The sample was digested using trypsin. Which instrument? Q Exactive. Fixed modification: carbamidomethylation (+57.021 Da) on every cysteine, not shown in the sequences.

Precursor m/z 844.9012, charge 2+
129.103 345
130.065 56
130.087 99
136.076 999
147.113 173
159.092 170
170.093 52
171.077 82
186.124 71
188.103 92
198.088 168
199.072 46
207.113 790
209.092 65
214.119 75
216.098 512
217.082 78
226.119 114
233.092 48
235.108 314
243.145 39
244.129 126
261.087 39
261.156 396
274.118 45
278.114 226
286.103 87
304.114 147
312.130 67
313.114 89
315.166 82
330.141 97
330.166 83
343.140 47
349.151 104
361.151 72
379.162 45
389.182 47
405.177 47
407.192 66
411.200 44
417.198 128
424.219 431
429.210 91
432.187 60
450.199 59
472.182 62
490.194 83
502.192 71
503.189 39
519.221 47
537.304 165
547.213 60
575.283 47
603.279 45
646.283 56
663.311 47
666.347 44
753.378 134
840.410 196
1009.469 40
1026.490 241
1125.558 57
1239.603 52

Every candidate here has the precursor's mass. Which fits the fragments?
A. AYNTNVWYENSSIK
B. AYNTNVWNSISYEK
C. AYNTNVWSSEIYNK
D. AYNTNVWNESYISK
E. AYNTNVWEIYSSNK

AYNTNVWSSEIYNK, listed as C. Count of matched b and y ions: 9 for A, 9 for B, 14 for C, 9 for D and 10 for E.

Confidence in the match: high
Assignments: 147.113 = y1 +K, 261.156 = y2 +N, 424.219 = y3 +Y, 537.304 = y4 +I, 666.347 = y5 +E, 753.378 = y6 +S, 840.410 = y7 +S, 1026.490 = y8 +W, 1125.558 = y9 +V, 1239.603 = y10 +N, 235.108 = b2 +AY, 349.151 = b3 +N, 450.199 = b4 +T, 663.311 = b6 +NV, 129.103 = y1-H2O, 130.087 = y1-NH3, 243.145 = y2-H2O, 244.129 = y2-NH3, 407.192 = y3-NH3, 1009.469 = y8-NH3, 432.187 = b4-H2O, 547.213 = b5-NH3, 646.283 = b6-NH3, 207.113 = a2, 186.124 = internal-NV-CO, 188.103 = internal-NT-CO, 198.088 = internal-NT-H2O, 199.072 = internal-SE-H2O, 214.119 = internal-NV, 216.098 = internal-NT, 217.082 = internal-SE, 274.118 = internal-WS, 278.114 = internal-YN, 286.103 = internal-SSE-H2O, 304.114 = internal-SSE, 312.130 = internal-NTN-H2O, 315.166 = internal-TNV, 330.141 = internal-NTN, 330.166 = internal-SEI, 343.140 = internal-WSS-H2O, 361.151 = internal-WSS, 379.162 = internal-YNT, 417.198 = internal-SSEI, 429.210 = internal-NTNV, 490.194 = internal-WSSE, 136.076 = imm. Y, 159.092 = imm. W